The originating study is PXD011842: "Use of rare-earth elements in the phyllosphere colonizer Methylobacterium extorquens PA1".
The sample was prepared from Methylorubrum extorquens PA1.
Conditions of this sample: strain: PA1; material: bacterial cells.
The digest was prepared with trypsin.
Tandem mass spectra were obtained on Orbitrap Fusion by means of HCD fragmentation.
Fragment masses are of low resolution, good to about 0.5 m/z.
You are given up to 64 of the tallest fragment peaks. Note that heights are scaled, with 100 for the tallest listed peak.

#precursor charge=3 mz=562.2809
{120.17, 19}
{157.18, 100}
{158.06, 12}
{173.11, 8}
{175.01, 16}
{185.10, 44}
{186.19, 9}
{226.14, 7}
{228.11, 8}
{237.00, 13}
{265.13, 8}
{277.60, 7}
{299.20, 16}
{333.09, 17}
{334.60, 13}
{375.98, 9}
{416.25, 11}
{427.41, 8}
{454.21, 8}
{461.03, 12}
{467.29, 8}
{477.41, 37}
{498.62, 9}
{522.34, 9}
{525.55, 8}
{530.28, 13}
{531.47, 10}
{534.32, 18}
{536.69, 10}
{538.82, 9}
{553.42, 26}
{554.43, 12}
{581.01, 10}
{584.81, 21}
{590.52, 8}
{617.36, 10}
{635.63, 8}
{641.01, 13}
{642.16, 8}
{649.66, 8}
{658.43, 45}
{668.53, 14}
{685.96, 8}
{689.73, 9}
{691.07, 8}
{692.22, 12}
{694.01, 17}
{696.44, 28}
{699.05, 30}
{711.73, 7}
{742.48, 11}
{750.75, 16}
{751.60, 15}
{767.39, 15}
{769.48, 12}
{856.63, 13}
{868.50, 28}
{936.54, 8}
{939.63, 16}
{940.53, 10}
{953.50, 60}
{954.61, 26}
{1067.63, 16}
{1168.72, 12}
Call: ALNAFTNPSTN(deam)SYKR (0.75)
Annotation:
- y1, 175.01
- y4, 553.42
- y4^2, 277.60
- y5, 668.53
- y6, 769.48
- y7, 856.63
- y8, 953.50
- y8^2, 477.41
- y9, 1067.63
- y9^2, 534.32
- y10, 1168.72
- y10^2, 584.81
- y11^2, 658.43
- y12^2, 694.01
- y13^2, 750.75
- y14^3, 538.82
- b2, 185.10
- b3, 299.20
- b13^2, 692.22
- y9-18^2, 525.55
- a6, 590.52
- a2 or y1-18, 157.18
- imm(F), 120.17
- y4 M+1, 554.43
- y8 M+1, 954.61